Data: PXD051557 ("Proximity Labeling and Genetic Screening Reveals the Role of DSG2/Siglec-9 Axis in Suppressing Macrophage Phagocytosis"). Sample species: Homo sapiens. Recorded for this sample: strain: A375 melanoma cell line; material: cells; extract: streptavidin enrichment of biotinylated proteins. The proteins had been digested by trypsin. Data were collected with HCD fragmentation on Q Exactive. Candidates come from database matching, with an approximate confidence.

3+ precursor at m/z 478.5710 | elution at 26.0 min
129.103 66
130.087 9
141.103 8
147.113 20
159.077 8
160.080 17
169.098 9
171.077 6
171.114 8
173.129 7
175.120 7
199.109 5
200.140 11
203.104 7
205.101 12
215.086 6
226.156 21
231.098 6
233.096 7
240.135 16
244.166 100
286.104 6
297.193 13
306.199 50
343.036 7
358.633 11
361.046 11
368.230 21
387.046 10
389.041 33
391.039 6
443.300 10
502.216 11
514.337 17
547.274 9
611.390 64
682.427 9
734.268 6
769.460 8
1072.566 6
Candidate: MTEN(+0.98)STSAPAAKPK
Estimated confidence: 95%
PTMs: deamidation on N4
Chemical formula: C59H100N16O23S
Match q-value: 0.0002
Protein's organism: Homo sapiens
Observed mass: 1432.691 Da
Matched peaks: 244.166 -> y2, 129.103 -> y1-18, 611.390 -> y6, 306.199 -> y6^2, 226.156 -> y2-18, 368.230 -> internal-PAAK, 147.113 -> y1, 514.337 -> y5, 240.135 -> internal-APA, 297.193 -> internal-AKP, 205.101 -> a2, 200.140 -> internal-AK, 443.300 -> y4, 169.098 -> internal-AP, 682.427 -> y7, 130.087 -> y1-17, 159.077 -> internal-SA, 141.103 -> internal-AP-28, 769.460 -> y8, 233.096 -> b2, 203.104 -> internal-TE-28, 215.086 -> b2-18, 1072.566 -> y11, 734.268 -> b7-18, 231.098 -> internal-TE